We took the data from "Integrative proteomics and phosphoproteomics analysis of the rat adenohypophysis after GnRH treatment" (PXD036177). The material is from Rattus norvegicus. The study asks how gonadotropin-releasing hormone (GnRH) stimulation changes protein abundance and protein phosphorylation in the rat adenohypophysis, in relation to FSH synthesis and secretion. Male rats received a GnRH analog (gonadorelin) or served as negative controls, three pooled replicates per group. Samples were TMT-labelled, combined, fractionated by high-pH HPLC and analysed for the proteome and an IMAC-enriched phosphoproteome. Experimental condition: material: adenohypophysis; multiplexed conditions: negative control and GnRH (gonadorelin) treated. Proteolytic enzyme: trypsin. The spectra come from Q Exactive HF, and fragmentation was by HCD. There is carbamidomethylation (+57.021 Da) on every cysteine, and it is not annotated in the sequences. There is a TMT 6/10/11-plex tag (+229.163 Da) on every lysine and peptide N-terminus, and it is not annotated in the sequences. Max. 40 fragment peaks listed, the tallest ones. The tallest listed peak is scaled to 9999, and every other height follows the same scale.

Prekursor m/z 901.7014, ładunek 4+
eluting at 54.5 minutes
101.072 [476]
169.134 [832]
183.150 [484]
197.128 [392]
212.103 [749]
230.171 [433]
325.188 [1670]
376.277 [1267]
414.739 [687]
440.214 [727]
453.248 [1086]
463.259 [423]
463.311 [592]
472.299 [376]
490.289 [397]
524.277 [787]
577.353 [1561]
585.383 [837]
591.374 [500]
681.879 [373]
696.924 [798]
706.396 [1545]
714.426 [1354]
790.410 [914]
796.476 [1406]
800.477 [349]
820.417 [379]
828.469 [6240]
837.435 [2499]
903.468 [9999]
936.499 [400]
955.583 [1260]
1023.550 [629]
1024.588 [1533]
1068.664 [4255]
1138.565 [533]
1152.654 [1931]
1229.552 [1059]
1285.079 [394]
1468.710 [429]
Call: ELLENPVQPINDM(ox)SYFGCLDSVMENSK
Est. probability: 70%
Close rivals: ELLENPVQP(ox)INDMSYFGCLDSVMENSK (prob. 15%)
The doubt is over which residue is modified.
Matched peaks (best match): 101.072 imm(Q) | 169.134 internal PV-CO | 197.128 internal PV | 212.103 internal NP | 230.171 intact tag | 325.188 internal PVQ | 376.277 y1 | 440.214 internal ENPV | 453.248 internal QPIN | 463.311 y2 | 472.299 b2 | 577.353 y3 | 585.383 b3 | 706.396 y4 | 714.426 b4 | 800.477 a5 | 820.417 y5-NH3 | 828.469 b5 | 837.435 y5 | 936.499 y6 | 1024.588 b7 | 1138.565 y8 | 1152.654 b8 | 1468.710 y11